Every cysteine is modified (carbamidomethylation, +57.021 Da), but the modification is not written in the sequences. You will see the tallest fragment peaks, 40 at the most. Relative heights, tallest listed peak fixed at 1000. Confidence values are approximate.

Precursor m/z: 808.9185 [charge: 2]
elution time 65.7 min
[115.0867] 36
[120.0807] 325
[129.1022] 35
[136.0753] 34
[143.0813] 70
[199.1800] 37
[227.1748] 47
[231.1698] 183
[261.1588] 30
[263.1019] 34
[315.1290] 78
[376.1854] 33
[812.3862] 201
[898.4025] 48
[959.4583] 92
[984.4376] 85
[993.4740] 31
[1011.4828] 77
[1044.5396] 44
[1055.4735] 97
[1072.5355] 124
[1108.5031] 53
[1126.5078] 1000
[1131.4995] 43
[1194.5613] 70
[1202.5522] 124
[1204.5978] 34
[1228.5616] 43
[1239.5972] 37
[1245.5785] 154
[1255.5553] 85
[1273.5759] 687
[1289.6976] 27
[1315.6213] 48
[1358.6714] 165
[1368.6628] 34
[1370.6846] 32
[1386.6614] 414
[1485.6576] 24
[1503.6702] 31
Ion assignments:
- 231.1698: y2+
- 143.0813: b2+
- 315.1290: b4+
- 898.4025: b9+
- 1011.4828: b10+
- 1126.5078: b11+
- 1273.5759: b12+
- 1386.6614: b13+
- 993.4740: b10-H2O+
- 1108.5031: b11-H2O+
- 1368.6628: b13-H2O+
- 115.0867: a2+
- 1245.5785: a12+
- 1358.6714: a13+
- 199.1800: internal LL-CO
- 227.1748: internal LL
- 261.1588: internal FL
- 263.1019: internal DF
- 376.1854: internal LDF
- 120.0807: immonium F
ID: AAGDPNRESLDFLLV (99%)
Modifications: none; Formula: C71H113N19O24; Precursor error: +1.2 ppm; Bonds covered: 7 of 14; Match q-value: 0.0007; Protein: Islet amyloid polypeptide (Iapp, P12968); Protein positions: 79-93; Protein's organism: Mus musculus; Measured neutral mass: 1615.822 Da; Residues whose order the peaks leave open: G3-D4, P5-S9, L14-V15

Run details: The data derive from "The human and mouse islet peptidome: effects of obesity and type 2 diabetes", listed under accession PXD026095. Organisms in this study: Homo sapiens and Mus musculus. Enzyme: none (no digestion step). Analysis was carried out on Q Exactive.